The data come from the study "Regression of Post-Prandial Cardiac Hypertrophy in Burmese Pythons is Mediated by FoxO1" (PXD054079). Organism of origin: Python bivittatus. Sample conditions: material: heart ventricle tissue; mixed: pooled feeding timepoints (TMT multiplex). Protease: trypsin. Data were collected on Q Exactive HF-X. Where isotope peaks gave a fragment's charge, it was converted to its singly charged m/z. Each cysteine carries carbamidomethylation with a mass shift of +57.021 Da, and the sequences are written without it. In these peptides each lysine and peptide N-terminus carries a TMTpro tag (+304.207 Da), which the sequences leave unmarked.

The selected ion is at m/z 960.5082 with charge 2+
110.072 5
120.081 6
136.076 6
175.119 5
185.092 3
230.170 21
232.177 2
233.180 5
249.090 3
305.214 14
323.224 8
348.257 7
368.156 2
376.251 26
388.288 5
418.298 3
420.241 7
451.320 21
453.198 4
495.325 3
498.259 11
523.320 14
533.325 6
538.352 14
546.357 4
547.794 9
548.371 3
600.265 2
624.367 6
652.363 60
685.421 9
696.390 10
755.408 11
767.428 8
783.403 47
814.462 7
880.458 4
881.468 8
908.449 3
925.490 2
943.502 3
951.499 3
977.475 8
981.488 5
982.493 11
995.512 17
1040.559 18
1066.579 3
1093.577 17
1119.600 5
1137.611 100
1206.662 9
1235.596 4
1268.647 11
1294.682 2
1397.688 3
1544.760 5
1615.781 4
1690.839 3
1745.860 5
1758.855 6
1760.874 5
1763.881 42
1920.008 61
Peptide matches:
- AFEMPPEEFSK (confidence 0.99)
Modified residues: only the fixed ones
Calculated monoisotopic mass: 1918.9996 Da
Error: +1.2 ppm
Backbone bonds with an ion: 10 of 10
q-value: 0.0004
Source protein: Dematin (DMTN, A0A9F5N100)
Measured neutral mass: 1919.002 Da
Order taken from the database: none
Explained peaks:
m/z 1137.611: y7
m/z 1920.008: parent
m/z 652.363: b3
m/z 783.403: b4
m/z 376.251: b1
m/z 451.320: y1
m/z 1040.559: y6
m/z 305.214: tag ion
m/z 538.352: y2
m/z 523.320: b2
m/z 1268.647: y8
m/z 755.408: a4
m/z 685.421: y3
m/z 814.462: y4
m/z 348.257: a1
m/z 120.081: imm. F
m/z 624.367: a3
m/z 1119.600: y7-H2O
m/z 1544.760: y10
m/z 453.198: int PPEE
m/z 880.458: b5
m/z 1235.596: b8
m/z 943.502: y5
m/z 951.499: parent-H2O^2
m/z 1397.688: y9
m/z 495.325: a2
m/z 600.265: int PPEEF
m/z 925.490: y5-H2O